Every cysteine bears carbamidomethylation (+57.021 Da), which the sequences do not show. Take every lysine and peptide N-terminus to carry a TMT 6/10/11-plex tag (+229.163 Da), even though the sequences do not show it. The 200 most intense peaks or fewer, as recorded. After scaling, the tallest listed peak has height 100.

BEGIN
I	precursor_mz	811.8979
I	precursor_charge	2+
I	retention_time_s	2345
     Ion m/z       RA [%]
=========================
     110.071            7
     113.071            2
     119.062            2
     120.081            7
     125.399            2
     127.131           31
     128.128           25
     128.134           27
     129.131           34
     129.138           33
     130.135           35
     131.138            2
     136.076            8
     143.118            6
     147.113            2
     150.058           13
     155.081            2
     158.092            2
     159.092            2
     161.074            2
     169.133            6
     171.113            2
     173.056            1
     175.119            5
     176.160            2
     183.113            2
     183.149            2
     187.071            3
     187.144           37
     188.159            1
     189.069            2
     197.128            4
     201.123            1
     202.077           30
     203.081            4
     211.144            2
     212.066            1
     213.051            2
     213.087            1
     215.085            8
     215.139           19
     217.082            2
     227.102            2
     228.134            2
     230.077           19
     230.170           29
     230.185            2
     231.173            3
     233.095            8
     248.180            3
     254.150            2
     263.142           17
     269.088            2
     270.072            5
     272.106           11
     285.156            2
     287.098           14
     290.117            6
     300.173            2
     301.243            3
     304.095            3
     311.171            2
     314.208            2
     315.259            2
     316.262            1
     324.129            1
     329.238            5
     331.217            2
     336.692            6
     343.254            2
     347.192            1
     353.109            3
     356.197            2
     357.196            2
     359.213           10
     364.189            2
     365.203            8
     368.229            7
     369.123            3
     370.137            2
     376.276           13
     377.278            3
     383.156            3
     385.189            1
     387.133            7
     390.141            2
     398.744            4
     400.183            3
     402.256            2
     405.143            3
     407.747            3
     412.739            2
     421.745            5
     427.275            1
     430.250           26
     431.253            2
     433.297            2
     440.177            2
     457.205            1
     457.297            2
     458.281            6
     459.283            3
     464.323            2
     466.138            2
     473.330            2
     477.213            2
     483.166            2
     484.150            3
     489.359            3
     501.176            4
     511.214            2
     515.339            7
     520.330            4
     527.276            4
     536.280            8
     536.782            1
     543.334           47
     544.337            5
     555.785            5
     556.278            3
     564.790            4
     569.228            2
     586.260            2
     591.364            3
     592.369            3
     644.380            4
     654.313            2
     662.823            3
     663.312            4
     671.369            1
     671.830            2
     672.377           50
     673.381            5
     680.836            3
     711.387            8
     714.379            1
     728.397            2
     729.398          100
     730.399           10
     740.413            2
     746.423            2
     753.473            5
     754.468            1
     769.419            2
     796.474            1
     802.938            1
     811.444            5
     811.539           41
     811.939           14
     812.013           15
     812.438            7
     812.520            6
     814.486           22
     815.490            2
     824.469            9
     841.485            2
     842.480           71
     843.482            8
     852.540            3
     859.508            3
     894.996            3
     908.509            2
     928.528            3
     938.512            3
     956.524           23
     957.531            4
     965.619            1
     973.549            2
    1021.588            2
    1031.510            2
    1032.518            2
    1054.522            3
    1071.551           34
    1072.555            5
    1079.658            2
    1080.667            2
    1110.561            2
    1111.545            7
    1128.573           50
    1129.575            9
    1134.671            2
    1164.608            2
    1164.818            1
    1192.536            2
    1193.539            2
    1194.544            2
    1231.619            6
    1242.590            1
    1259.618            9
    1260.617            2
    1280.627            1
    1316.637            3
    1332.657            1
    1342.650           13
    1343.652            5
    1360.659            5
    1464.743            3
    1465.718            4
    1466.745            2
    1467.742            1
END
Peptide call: EAIEGINDGMTLM [99%]
Modified residues: only the fixed ones | Precursor error: -5.0 ppm | Bonds covered: 12 of 12
Fragment annotation: 150.06 = y1 | 263.14 = y2 | 364.19 = y3 | 359.21 = b1 | 430.25 = b2 | 543.33 = b3 | 672.38 = b4 | 729.40 = b5 | 842.48 = b6 | 956.52 = b7 | 1071.55 = b8 | 1128.57 = b9 | 1259.62 = b10 | 1360.66 = b11 | 711.39 = b5-H2O | 824.47 = b6-H2O | 938.51 = b7-H2O | 1054.52 = b8-NH3 | 1110.56 = b9-H2O | 1111.55 = b9-NH3 | 1242.59 = b10-NH3 | 1342.65 = b11-H2O | 331.22 = a1 | 402.26 = a2 | 515.34 = a3 | 644.38 = a4 | 814.49 = a6 | 928.53 = a7 | 1231.62 = a10 | 1332.66 = a11 | 143.12 = int(GI-CO) | 161.07 = int(GM-CO) | 171.11 = int(GI) | 173.06 = int(DG) | 187.07 = int(EG) | 187.14 = int(TL-CO) | 189.07 = int(GM) | 197.13 = int(TL-H2O) | 215.09 = int(MT-H2O) | 215.14 = int(TL) | 228.13 = int(IN) | 230.08 = int(ND) | 233.10 = int(MT) | 272.11 = int(GMT-H2O) | 285.16 = int(GIN) | 287.10 = int(NDG) | 290.12 = int(GMT) | 304.10 = int(DGM) | 400.18 = int(GIND) | 405.14 = int(DGMT) | 230.17 = tag ion | 127.13 = reporter ion | 128.13 = reporter ion | 128.13 = reporter ion | 129.13 = reporter ion | 129.14 = reporter ion | 130.14 = reporter ion | 131.14 = reporter ion | 231.17 = tag ion+i | 431.25 = b2+i | 544.34 = b3+i | 673.38 = b4+i | 730.40 = b5+i | 815.49 = a6+i | 843.48 = b6+i | 957.53 = b7+i | 1072.56 = b8+i | 1129.58 = b9+i | 1260.62 = b10+i | 1343.65 = b11-H2O+i

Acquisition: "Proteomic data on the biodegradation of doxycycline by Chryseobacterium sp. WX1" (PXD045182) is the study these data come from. The analysed material came from Chryseobacterium sp. P567. Sample conditions: strain: WX1; material: cells; time: 24 h; medium: doxycycline degradation medium. Proteins were cut into peptides with trypsin. For these measurements the instrument was Orbitrap Exploris 480 and fragmentation was done by HCD.